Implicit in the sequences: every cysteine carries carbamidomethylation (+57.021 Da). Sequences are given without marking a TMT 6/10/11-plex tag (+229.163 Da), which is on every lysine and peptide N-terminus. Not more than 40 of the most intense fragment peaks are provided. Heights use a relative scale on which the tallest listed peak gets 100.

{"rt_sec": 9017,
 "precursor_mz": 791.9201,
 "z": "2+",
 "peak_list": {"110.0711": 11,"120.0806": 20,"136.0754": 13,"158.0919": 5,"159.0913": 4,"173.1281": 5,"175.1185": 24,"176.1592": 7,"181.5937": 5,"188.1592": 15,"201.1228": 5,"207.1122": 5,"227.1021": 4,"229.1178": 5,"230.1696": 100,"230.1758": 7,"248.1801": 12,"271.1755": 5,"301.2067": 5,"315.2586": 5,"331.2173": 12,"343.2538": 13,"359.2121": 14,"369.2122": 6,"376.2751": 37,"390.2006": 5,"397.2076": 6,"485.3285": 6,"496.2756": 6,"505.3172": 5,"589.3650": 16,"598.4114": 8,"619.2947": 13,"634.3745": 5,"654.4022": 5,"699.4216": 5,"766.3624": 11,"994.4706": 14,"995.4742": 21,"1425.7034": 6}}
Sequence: EMEFLDITSIR
Est. probability: 0.99
Mods: only the fixed ones | Molecular formula: C67[13C]4H116N15[15N]O22S | Theoretical neutral mass: 1581.8275 Da | Mass error: -1.2 ppm | Backbone bonds with an ion: 5 of 10 | Neutral mass: 1581.826 Da | Stretches of unproven order: M2-E3, L5-D6, I7-I10
What each peak is: 175.12 is y1+; 589.37 is y5+; 359.21 is b1+; 619.29 is b3+; 766.36 is b4+; 994.47 is b6+; 158.09 is y1-NH3+; 271.18 is y2-NH3+; 331.22 is a1+; 390.20 is internal-EFL; 120.08 is Imm-F; 230.17 is tag ion

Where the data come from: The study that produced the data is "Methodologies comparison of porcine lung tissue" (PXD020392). Sampled organism(s): Sus scrofa domesticus. Lung proteins extracted by boiling in SDS/NP-40 lysis buffer, BCA and in-gel quantitation, TMT 11-plex labelling, peptide fractionation, Orbitrap LC-MS with MS2, SPS-MS3 or RTS-MS3 acquisition. Sample details: material: lung tissue; tmt mix: control and hydrogen sulfide inhalation lung samples; fraction: fraction 4. The peptides result from digestion with trypsin. Acquisition: HCD on Orbitrap Fusion Lumos.